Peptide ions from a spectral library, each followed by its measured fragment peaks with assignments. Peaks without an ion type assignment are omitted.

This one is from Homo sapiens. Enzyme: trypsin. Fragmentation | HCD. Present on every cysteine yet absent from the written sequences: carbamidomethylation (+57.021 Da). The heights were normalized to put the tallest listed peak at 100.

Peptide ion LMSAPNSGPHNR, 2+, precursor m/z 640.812
1167.525 (9.6) "y11"; 1036.494 (54.5) "y10"; 949.460 (12.5) "y9"; 878.423 (100.0) "y8"; 861.399 (14.0) "y8-NH3"; 781.373 (15.7) "y7"; 667.324 (14.6) "y6"; 580.296 (11.3) "y5";
523.275 (12.0) "y4"; 475.237 (5.7) "y9 2+"; 439.715 (42.8) "y8 2+"; 431.201 (8.1) "y8-NH3 2+"; 391.185 (6.0) "y7 2+"; 332.166 (12.6) "b3"; 314.152 (16.9) "b3-H2O"; 245.132 (25.4) "b2";
217.137 (45.8) "a2"; 212.105 (4.9) "internal PN"; 175.118 (16.3) "y1"; 159.077 (6.6) "internal SA"; 110.071 (24.4) "immonium H"
Conf.: firm, 99%

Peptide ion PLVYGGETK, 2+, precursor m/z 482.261
866.465 (22.5) "y8"; 753.377 (45.8) "y7"; 654.309 (49.3) "y6"; 636.297 (4.9) "y6-H2O"; 587.325 (3.9) "b6"; 491.246 (26.6) "y5"; 473.234 (3.0) "y5-H2O"; 434.225 (8.9) "y4";
407.158 (4.9) "internal YGGE"; 359.195 (3.5) "y3-H2O"; 345.138 (3.3) "internal GGET"; 310.214 (7.6) "b3"; 288.120 (3.4) "internal GET"; 278.113 (5.2) "internal YGG"; 248.161 (38.4) "y2"; 244.094 (4.5) "internal GGE";
230.152 (6.7) "y2-H2O"; 211.144 (62.4) "b2"; 187.072 (4.9) "internal GE"; 183.149 (100.0) "a2"; 147.113 (17.5) "y1"; 136.076 (23.0) "immonium Y"; 130.087 (9.0) "y1-NH3"; 129.102 (22.2) "y1-H2O"
Conf.: firm, 99%

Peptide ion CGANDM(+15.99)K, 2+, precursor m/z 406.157
651.276 (26.9) "y6"; 594.258 (21.8) "y5"; 587.278 (65.2) "y6-CH4SO"; 530.258 (36.0) "y5-CH4SO"; 523.218 (20.6) "y4"; 506.192 (13.5) "y4-NH3"; 501.145 (18.6) "b5-NH3"; 459.222 (26.7) "y4-CH4SO";
409.177 (13.2) "y3"; 345.178 (9.8) "y3-CH4SO"; 301.115 (8.9) "internal AND"; 294.149 (44.8) "y2"; 289.098 (24.4) "b3"; 230.150 (41.2) "y2-CH4SO"; 218.060 (44.5) "b2"; 190.065 (20.1) "a2";
147.113 (33.1) "y1"; 133.043 (100.0) "a1"; 130.086 (18.9) "y1-NH3"; 129.102 (80.7) "y1-H2O"
Conf.: firm, 99%

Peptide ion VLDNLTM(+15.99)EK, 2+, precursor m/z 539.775
979.476 (12.6) "y8"; 915.479 (15.1) "y8-CH4SO"; 866.392 (44.5) "y7"; 849.366 (5.5) "y7-NH3"; 848.386 (3.9) "y7-H2O"; 802.394 (61.3) "y7-CH4SO"; 751.364 (15.9) "y6"; 734.340 (3.2) "y6-NH3";
687.365 (14.4) "y6-CH4SO"; 637.325 (10.0) "y5"; 619.314 (2.0) "y5-H2O"; 573.327 (6.3) "y5-CH4SO"; 524.238 (30.0) "y4"; 506.230 (3.0) "y4-H2O"; 460.240 (17.3) "y4-CH4SO"; 444.210 (4.6) "internal DNLT";
423.191 (17.8) "y3"; 378.134 (3.9) "internal TM(+15.99)E"; 359.194 (10.0) "y3-CH4SO"; 343.161 (11.8) "internal LDN"; 328.187 (5.0) "b3"; 277.085 (2.3) "internal M(+15.99)E"; 276.155 (6.5) "y2"; 258.145 (6.6) "y2-H2O";
249.091 (4.0) "internal TM(+15.99)"; 230.077 (9.9) "internal DN"; 229.119 (4.2) "internal LD"; 228.136 (2.7) "internal NL"; 213.160 (24.2) "b2"; 201.124 (4.1) "internal LD-CO"; 185.165 (100.0) "a2"; 147.113 (5.9) "y1";
130.087 (3.8) "y1-NH3"; 129.102 (5.4) "y1-H2O"
Conf.: firm, 99%